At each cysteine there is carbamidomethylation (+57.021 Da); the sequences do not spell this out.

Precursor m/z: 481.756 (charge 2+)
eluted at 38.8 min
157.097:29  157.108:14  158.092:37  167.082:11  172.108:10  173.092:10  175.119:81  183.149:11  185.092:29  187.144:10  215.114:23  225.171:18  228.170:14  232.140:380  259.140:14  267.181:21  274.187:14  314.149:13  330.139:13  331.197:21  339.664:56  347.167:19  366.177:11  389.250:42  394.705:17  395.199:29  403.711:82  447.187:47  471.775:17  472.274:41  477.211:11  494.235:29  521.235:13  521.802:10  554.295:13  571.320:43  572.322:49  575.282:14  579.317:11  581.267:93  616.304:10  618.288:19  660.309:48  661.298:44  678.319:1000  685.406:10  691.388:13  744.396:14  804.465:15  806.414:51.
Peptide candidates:
#1 GVKPSFDGR [99%]
Intensity explained: 82%; Bond coverage: 7 of 8; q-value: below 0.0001; Precursor neutral mass: 961.497 Da; Order not shown by the fragments: G1-V2
Marked peaks:
  175.119 y1 +R
  232.140 y2 +G
  347.167 y3 +D
  494.235 y4 +F
  581.267 y5 +S
  678.319 y6 +P
  339.664 y6++
  806.414 y7 +K
  403.711 y7++
  157.097 b2 +GV
  157.108 y1-H2O
  158.092 y1-NH3
  215.114 y2-NH3
  330.139 y3-NH3
  477.211 y4-NH3
  660.309 y6-H2O
  661.298 y6-NH3
  395.199 y7-NH3++
  267.181 b3-H2O
  167.082 internal-PS-H2O
  185.092 internal-PS
  228.170 internal-VK
  447.187 internal-PSFD

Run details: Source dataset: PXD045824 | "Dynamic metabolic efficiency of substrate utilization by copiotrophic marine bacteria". The study covers Alteromonas macleodii and Ruegeria pomeroyi DSS-3. Conditions of this sample: strain: DSS-3; material: cells; medium: glucose + acetate. Digestion protease: trypsin. For these measurements the instrument was Orbitrap Fusion.